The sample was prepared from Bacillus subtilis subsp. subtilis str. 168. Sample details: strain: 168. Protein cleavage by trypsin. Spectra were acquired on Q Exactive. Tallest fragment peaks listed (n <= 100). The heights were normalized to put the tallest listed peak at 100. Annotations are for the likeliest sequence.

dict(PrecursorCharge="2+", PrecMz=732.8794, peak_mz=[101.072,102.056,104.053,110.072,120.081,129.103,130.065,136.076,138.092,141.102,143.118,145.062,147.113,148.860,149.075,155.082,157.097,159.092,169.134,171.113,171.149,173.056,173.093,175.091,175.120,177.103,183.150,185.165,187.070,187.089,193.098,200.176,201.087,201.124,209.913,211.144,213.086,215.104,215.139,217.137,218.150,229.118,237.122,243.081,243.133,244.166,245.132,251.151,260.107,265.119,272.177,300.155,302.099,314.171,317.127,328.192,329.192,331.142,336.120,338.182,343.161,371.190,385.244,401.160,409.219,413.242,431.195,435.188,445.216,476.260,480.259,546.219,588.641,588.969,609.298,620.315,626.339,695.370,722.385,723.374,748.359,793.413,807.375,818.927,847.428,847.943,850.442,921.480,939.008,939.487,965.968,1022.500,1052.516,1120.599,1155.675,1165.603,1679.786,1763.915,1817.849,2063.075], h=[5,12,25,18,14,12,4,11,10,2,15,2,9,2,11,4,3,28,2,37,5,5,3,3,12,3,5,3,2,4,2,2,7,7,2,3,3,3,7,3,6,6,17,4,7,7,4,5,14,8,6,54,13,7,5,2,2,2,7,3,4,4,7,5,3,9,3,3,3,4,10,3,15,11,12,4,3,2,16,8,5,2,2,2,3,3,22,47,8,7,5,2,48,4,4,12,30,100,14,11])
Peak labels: 300.155 is b_3, 1052.516 is y_9, 921.480 is y_8, 171.113 is b_2, 104.053 is imm. M, 850.442 is y_7, 722.385 is y_6, 143.118 is a_2, 609.298 is y_5, 1165.603 is y_10, 175.120 is y_1, 102.056 is imm. E, 136.076 is imm. Y, 480.259 is y_4, 413.242 is b_4, 385.244 is a_4, 314.171 is internal AEI, 101.072 is imm. Q, 371.190 is internal QIE, 338.182 is y_2, 409.219 is y_3, 435.188 is internal EAAY, 331.142 is internal MAQ
ID: VAEIMAQIEAAYR, probability 99%
Modified residues: none
Explained intensity: 39%
Bonds covered: 11 of 12
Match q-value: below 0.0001
Species: Bacillus subtilis
Neutral mass: 1463.744 Da
Order taken from the database: V1-A2